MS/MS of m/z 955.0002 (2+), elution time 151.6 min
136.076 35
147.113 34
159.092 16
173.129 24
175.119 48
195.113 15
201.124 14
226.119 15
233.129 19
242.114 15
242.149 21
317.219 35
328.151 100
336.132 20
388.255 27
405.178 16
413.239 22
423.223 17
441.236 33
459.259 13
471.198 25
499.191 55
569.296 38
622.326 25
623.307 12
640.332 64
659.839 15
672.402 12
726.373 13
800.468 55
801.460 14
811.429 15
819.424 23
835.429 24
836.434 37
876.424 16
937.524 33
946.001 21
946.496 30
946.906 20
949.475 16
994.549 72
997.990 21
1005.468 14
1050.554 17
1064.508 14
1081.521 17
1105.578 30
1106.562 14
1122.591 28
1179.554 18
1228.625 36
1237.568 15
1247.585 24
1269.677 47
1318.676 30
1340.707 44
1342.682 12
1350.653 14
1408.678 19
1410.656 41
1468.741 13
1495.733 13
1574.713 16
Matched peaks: 147.113 y1, 317.219 y3, 388.255 y4, 672.402 y7, 800.468 y9, 937.524 y10, 994.549 y11, 1122.591 y12, 1269.677 y13, 1340.707 y14, 328.151 b3, 441.236 b4, 569.296 b5, 640.332 b6, 1408.678 b14, 1105.578 y12-17, 726.373 y15-17^2+, 195.113 b2-18, 423.223 b4-18, 622.326 b6-18, 623.307 b6-17, 413.239 a4, 946.001 prec-18^2+, 946.496 prec-17^2+, 242.149 internal LQ
Ranked matches:
* (ac)-IGDLQAFQGHGAGNLAGLK | secure
Theoretical neutral mass: 1907.9854 Da; Precursor error: +0.3 ppm; Organism: Homo sapiens; Neutral mass: 1907.986 Da

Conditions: Species of origin: Homo sapiens. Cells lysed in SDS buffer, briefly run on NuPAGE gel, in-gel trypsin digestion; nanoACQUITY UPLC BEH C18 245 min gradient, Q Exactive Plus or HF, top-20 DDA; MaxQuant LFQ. Conditions of this sample: strain: OVISE; material: cultured cells; genotype: ARID1A mutant with tet-inducible wild-type ARID1A; treatment: doxycycline (ARID1A induction); dose: 1 µg/ml; time: 96 h; medium: RPMI 1640 with 10% fetal calf serum. Digested with trypsin. Precursor fragmentation: HCD.